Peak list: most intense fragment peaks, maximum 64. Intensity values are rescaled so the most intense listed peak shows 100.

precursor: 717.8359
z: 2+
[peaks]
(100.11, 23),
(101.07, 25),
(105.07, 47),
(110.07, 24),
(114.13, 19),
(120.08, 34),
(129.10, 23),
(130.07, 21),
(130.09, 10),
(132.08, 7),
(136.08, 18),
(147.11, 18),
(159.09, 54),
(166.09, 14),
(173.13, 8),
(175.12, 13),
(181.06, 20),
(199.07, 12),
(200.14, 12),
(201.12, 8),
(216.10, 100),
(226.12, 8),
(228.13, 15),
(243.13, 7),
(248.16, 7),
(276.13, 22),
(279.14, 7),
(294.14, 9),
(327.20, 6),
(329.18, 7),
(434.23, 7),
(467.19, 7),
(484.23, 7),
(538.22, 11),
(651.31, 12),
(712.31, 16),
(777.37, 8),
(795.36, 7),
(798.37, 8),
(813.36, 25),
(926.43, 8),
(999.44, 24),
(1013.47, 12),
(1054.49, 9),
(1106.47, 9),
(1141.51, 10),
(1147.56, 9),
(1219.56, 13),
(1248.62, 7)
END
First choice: SQLDDVHAFQQF, almost certain
Modifications: none
Calculated mass: 1433.6575 Da
Mass error: -0.2 ppm
Share of listed intensity explained: 40%
Bonds covered: 7 of 11
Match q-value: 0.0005
Source protein: Spectrin alpha chain, erythrocytic 1 (Spta1, P08032)
Protein positions: 1918-1929
Neutral mass: 1433.657 Da
Termini: one end was not made by the enzyme
Annotated peaks: [(166.09, "y1 +F"), (294.14, "y2 +Q"), (777.37, "y6"), (1106.47, "y9 +DDV"), (1219.56, "y10 +L"), (216.10, "b2 +SQ"), (329.18, "b3 +L"), (795.36, "b7"), (1013.47, "b9 +AF"), (1141.51, "b10 +Q"), (276.13, "y2-H2O"), (199.07, "b2-NH3"), (467.19, "int. DDVH"), (484.23, "int. HAFQ"), (101.07, "immonium Q"), (110.07, "immonium H"), (120.08, "immonium F")]

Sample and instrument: Sample: Mus musculus. Protease: trypsin. Tandem mass spectra were obtained on Q Exactive.